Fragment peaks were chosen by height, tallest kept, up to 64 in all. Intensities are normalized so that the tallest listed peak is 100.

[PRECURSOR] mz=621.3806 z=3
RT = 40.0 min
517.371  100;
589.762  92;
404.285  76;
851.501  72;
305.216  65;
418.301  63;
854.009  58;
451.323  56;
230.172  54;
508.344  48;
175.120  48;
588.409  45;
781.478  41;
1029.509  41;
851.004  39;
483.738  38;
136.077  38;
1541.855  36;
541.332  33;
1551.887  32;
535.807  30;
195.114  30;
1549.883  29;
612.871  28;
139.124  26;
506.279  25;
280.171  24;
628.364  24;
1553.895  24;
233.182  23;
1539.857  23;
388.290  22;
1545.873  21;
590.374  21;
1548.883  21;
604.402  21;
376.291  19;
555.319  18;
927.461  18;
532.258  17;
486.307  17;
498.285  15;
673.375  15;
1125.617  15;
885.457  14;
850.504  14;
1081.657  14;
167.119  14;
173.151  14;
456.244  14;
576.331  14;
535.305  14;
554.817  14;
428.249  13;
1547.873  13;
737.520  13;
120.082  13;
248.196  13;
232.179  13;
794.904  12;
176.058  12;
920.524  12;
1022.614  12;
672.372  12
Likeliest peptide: (+304.21)-K(+304.21)TQDSSVGK(+304.21)
Probability correct: 90%
Formula: C62[13C]21H143N15[15N]6O25; Monoisotopic mass: 1861.1091 Da; Mass error: +5.9 ppm; Bond coverage: 5 of 8; Neutral mass: 1861.120 Da; Order not shown by the fragments: T2-D4
Assigned peaks: intact tag at 305.22, y1 at 451.32, y2 at 508.34, b4(2+) at 541.33, b5-17(2+) at 576.33, b6(2+) at 628.36, b1 at 737.52, y5 at 781.48, b4 at 1081.66, y8 at 1125.62

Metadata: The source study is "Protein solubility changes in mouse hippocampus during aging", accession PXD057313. Taxon: Mus musculus. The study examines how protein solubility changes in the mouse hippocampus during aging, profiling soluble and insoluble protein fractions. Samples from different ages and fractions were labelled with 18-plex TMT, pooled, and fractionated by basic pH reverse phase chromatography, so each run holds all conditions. The sample: run type: fraction series; material: hippocampus; fraction: 9. The peptides result from digestion with trypsin. For these measurements the instrument was Orbitrap Exploris 480 and fragmentation was done by HCD.